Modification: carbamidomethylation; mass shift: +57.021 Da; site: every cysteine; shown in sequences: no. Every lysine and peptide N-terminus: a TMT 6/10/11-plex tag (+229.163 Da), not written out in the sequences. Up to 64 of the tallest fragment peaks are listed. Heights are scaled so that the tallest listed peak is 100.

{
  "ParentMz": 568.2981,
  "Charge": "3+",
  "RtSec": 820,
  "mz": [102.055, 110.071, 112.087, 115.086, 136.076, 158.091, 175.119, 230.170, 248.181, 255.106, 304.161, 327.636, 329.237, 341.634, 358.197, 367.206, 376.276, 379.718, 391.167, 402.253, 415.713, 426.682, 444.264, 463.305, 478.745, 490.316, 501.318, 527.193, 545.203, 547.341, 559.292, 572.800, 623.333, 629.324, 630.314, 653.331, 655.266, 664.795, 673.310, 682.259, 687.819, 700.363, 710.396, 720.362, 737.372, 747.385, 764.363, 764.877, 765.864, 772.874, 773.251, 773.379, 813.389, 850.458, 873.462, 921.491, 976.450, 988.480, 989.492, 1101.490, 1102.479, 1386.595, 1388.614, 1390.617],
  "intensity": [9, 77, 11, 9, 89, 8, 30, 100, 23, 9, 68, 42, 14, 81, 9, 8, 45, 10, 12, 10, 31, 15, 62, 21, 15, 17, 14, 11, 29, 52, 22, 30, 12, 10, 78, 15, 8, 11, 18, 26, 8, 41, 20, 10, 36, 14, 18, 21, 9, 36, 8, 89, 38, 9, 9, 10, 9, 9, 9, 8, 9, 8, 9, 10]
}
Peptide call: VDDRDYYGNK
Chance of being right: 0.99
Molecular formula: C69[13C]8H117N17[15N]2O24; Share of listed intensity explained: 41%; Backbone bonds with an ion: 9 of 9
Labelled peaks:
- 112.087: imm. R-NH3
- 136.076: imm. Y
- 230.170: whole tag
- 329.237: b_1
- 358.197: b_4(2+)
- 376.276: y_1
- 415.713: b_5(2+)
- 444.264: b_2
- 490.316: y_2
- 547.341: y_3
- 559.292: b_3
- 572.800: y_7(2+)
- 630.314: y_8(2+)
- 687.819: y_9(2+)
- 710.396: y_4
- 813.389: b_5-NH3
- 873.462: y_5
- 976.450: b_6-NH3
- 988.480: y_6
- 989.492: y_6 M+1

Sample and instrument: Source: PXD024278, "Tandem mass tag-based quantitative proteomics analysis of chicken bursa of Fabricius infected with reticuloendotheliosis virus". Sample species: Gallus gallus. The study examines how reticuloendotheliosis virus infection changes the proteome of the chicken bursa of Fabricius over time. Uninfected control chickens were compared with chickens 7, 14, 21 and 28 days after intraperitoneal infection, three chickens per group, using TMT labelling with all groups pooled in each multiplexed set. Conditions of this sample: strain: specific-pathogen-free chicken; material: bursa of Fabricius; fraction: 5. Proteins were cut into peptides with trypsin. Run on Q Exactive Plus, fragmented with HCD.